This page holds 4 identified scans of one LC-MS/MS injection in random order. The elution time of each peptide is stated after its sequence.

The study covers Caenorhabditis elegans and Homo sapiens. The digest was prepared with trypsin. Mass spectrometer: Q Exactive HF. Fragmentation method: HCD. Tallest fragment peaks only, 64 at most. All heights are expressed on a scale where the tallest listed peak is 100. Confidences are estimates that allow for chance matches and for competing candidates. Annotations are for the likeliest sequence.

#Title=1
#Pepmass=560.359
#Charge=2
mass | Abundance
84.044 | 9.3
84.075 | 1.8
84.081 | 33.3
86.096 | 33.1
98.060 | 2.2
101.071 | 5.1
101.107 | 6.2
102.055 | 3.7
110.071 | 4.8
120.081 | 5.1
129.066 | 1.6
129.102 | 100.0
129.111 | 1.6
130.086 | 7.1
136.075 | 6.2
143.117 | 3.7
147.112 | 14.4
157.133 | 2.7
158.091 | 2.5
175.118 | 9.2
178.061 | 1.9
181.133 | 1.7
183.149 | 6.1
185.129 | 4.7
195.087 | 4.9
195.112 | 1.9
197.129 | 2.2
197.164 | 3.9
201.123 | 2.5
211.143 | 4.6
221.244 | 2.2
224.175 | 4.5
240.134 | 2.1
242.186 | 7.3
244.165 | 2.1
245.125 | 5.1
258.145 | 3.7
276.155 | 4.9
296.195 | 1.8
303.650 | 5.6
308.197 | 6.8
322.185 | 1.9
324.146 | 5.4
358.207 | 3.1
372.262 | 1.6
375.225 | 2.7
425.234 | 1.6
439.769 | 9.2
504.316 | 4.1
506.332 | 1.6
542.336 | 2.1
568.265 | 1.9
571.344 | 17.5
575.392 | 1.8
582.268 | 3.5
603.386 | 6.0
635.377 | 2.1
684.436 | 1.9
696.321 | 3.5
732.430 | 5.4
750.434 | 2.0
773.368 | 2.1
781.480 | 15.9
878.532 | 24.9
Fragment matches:
84.044 Imm-E-H2O
84.081 Imm-K-NH3
86.096 Imm-L/I
101.107 a1
102.055 Imm-E
129.102 y1-H2O
130.086 y1-NH3
147.112 y1
224.175 b2-H2O
242.186 b2
258.145 y2-H2O
276.155 y2
296.195 internal-PVV
308.197 internal-LPP
375.225 y3
439.769 y8++
504.316 internal-PPLPV
506.332 internal-PLPVV
571.344 y5
603.386 internal-PPLPVV
635.377 internal-PLPVVE
781.480 y7
878.532 y8
Likeliest peptide: KLPPLPVVEK
Estimated probability: 99%
Recorded at 60.8 min

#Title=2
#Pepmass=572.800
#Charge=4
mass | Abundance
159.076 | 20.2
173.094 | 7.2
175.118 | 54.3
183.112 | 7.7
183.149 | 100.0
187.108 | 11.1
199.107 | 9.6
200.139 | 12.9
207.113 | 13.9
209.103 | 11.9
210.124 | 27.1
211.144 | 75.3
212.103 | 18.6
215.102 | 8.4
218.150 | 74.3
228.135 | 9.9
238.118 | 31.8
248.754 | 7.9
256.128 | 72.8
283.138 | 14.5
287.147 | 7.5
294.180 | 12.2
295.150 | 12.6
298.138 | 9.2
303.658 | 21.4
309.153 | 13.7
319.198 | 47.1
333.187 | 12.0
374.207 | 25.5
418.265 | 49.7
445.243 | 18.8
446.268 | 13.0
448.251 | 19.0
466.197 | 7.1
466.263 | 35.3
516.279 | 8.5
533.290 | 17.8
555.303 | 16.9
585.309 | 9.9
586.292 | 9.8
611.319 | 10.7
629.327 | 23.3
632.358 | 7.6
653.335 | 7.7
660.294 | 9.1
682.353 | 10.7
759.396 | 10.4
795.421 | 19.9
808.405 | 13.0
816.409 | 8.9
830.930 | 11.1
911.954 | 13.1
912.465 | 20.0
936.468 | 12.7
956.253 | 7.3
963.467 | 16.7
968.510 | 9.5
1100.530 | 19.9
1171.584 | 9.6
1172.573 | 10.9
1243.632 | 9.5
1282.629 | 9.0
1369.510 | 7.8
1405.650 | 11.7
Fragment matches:
200.139 y2-H2O
218.150 y2
228.135 a3
238.118 b3-H2O
256.128 b3
283.138 internal-PGQ
319.198 y3
374.207 internal-PLY
418.265 y4
445.243 internal-PLYA
448.251 b5-H2O
466.263 b5
516.279 internal-PLYAA
533.290 y5
611.319 b6-H2O
629.327 b6
632.358 y6
653.335 internal-PLYAAH
660.294 internal-PGQYVD
682.353 b7-H2O
759.396 y13++
795.421 y7
911.954 y16++
963.467 y9-NH3
968.510 y17++
Likeliest peptide: PGTPLYAAHFRPGQYVDVTAK
Estimated probability: 99%
Recorded at 68.5 min

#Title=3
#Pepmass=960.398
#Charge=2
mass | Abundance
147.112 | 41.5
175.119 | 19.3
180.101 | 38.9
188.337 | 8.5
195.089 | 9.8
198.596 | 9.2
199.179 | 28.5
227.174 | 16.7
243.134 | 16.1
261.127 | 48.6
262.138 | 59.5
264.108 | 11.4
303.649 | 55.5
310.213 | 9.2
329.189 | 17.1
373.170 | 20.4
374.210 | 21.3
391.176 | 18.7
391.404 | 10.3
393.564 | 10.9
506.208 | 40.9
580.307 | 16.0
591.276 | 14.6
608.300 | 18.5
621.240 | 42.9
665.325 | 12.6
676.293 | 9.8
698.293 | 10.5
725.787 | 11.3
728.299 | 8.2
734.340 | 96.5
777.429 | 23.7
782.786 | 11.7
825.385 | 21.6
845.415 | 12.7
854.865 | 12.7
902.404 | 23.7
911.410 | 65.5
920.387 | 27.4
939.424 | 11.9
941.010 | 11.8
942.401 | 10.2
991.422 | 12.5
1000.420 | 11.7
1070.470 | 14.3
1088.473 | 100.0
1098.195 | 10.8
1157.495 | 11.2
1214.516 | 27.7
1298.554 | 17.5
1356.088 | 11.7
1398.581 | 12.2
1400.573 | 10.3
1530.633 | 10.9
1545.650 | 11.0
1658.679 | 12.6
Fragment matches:
147.112 y1
195.089 internal-HG
199.179 a2
227.174 b2
243.134 internal-LE
262.138 y2
373.170 y3-H2O
391.176 y3
506.208 y4
580.307 a5
608.300 b5
621.240 y5
665.325 b6
676.293 y13-H3PO4++
734.340 b7-H3PO4
782.786 y14++
854.865 y16-H3PO4++
911.410 prec-H3PO4++
920.387 y8
991.422 y9
1000.420 b9
1070.470 y10-H2O
1088.473 y10
1157.495 y11-H3PO4
1214.516 y12-H3PO4
1658.679 b15
Likeliest peptide: ILEDHGS[Phospho]PAGEIDDEDK
Estimated probability: 99%
Recorded at 45.9 min

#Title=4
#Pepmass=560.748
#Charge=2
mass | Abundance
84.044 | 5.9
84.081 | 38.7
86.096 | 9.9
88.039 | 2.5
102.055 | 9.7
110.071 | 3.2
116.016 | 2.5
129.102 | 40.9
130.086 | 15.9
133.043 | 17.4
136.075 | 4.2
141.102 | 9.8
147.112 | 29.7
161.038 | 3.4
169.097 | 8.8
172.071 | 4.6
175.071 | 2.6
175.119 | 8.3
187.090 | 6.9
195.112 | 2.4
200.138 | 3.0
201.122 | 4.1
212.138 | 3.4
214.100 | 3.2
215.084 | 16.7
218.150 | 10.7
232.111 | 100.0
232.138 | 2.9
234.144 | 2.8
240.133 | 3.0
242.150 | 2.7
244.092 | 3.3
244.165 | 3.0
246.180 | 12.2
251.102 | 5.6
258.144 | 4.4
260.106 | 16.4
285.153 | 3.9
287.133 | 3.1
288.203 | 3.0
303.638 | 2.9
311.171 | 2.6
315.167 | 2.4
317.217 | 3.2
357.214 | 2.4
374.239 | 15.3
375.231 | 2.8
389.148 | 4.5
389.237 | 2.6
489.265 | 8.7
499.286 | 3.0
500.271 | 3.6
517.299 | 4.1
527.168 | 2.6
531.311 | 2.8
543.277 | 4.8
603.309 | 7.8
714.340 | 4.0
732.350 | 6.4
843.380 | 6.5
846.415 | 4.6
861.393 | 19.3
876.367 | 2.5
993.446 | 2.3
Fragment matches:
84.044 Imm-E-H2O
84.081 Imm-K-NH3
102.055 Imm-E
129.102 y1-H2O
130.086 y1-NH3
133.043 a1
147.112 y1
200.138 y2-H2O
201.122 y2-NH3
218.150 y2
232.111 a2
244.092 internal-EN
260.106 b2
317.217 y3
357.214 y4-NH3
374.239 y4
389.148 b3
489.265 y5
603.309 y6
714.340 y7-H2O
732.350 y7
843.380 y8-H2O
861.393 y8
Likeliest peptide: C[Carbamidomethyl]VEENN[Deamidated]GVAK
Estimated probability: 99%
Recorded at 13.1 min